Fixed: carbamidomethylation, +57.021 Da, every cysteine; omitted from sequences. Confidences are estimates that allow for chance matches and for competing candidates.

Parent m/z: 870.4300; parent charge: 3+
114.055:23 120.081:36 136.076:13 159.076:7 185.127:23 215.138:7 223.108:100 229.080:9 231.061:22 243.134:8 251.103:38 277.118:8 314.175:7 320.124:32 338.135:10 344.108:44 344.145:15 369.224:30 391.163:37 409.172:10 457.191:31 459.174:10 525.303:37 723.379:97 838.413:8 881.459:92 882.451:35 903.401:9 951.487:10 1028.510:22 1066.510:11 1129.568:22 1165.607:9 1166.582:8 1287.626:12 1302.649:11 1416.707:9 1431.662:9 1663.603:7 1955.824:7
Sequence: SYSAVDVLQTLEHVDLDPQEPPR at M+1, toss-up, 60% / SYSAVDVLQ[Deamidated]TLEHVDLDPQEPPR, long shot, 30%
The extra dalton could be deamidation or an isotope peak.
Protein match: Malonyl-CoA-acyl carrier protein transacylase, mitochondrial (MCAT, Q8IVS2) | Measured neutral mass: 2608.268 Da (M+1 peak)
Interpreted peaks (top candidate):
m/z 136.076: imm(Y)
m/z 159.076: int SA
m/z 215.138: int TL
m/z 223.108: a(2)
m/z 243.134: int LE
m/z 251.103: b(2)
m/z 320.124: b(3)-18
m/z 338.135: b(3)
m/z 344.145: int DLD
m/z 369.224: y(3)
m/z 391.163: b(4)-18
m/z 409.172: b(4)
m/z 723.379: y(6)
m/z 838.413: y(7)
m/z 951.487: y(8)
m/z 1066.510: y(9)
m/z 1302.649: y(11)

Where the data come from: This one is from Homo sapiens. Proteins were subjected to digestion with trypsin. Which fragmentation method? HCD.